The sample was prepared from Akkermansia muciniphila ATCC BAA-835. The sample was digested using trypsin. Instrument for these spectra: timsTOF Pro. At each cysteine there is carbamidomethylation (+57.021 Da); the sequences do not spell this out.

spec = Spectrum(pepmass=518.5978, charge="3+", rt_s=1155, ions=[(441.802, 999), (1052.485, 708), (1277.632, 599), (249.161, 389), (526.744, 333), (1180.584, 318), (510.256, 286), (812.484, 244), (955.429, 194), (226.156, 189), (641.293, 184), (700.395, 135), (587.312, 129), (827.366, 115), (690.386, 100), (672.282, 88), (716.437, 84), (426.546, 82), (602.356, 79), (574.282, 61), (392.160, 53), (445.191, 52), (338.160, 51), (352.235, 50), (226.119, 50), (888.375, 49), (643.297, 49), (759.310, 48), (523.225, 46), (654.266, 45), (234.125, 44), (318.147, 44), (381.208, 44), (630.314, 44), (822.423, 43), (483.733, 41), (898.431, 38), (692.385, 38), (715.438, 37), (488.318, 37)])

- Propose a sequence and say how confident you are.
  YLPKPGAWMESFK (0.99)

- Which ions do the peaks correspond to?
  internal PGA 226.119
a2 249.161
y3 381.208
y11(3+) 426.546
y4 510.256
y9(2+) 526.744
y11-H2O(2+) 630.314
y5 641.293
internal PGAWME 672.282
y6 827.366
y8 955.429
y9 1052.485
y10 1180.584
y11 1277.632